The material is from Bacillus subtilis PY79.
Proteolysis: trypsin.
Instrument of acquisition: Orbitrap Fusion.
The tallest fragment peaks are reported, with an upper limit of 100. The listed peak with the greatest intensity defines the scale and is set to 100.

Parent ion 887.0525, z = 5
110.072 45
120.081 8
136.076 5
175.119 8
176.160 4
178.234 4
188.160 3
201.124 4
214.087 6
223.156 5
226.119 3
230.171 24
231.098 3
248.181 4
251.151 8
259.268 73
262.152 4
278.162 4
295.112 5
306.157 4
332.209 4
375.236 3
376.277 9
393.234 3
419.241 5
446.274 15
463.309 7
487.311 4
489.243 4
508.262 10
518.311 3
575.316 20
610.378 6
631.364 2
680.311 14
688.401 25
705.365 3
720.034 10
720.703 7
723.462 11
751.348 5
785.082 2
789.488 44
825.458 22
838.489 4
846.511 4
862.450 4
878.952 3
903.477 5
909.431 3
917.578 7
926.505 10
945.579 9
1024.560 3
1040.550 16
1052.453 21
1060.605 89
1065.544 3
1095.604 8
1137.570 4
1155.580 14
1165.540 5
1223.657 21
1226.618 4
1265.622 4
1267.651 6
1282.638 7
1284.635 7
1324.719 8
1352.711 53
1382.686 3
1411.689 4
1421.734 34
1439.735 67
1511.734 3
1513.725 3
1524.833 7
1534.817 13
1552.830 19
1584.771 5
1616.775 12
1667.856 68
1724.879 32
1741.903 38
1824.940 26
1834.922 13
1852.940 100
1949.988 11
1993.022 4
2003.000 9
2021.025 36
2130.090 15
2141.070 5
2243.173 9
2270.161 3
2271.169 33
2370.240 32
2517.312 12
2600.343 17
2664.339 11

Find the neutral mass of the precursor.
The expression (m/z − 1.00728) × 5 evaluates to 4430.226 Da.

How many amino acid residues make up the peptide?
The peptide has 37 residues.

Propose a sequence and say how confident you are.
1. (tmt)-SK(tmt)DGVDYESLDGQPAHLVFM(ox)IAATEGANNTHLEALSR	0.99

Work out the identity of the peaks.
110.072 imm H, 120.081 imm F, 136.076 imm Y, 175.119 y1, 201.124 internal SL, 223.156 internal HL-CO, 226.119 internal QP, 230.171 intact tag, 231.098 internal TE, 251.151 internal HL, 262.152 y2, 295.112 internal FM(ox), 306.157 internal PAH, 375.236 y3, 419.241 internal PAHL, 446.274 y4, 518.311 internal PAHLV, 575.316 y5, 688.401 y6, 720.034 b16+++, 789.488 b3, 825.458 y7, 846.511 b4, 917.578 a5, 926.505 y8, 945.579 b5, 1040.550 y9, 1060.605 b6, 1265.622 y12-NH3, 1324.719 a8, 1352.711 b8, 1382.686 y26++, 1411.689 y13, 1421.734 b9-H2O, 1439.735 b9, 1524.833 a10, 1534.817 b10-H2O, 1552.830 b10, 1667.856 b11, 1724.879 b12, 1824.940 a13, 1834.922 b13-H2O, 1852.940 b13, 1949.988 b14, 1993.022 a15, 2003.000 b15-H2O, 2021.025 b15, 2141.070 b16-NH3, 2243.173 a17, 2271.169 b17, 2370.240 b18, 2517.312 b19, 2600.343 b20-CH4SO, 2664.339 b20

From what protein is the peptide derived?
PTS system fructose-specific EIIABC component (fruA, P71012), residues 83 to 119.

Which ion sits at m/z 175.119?
The m/z 175.119 peak is y1, meaning the last residue (R), charge 1+.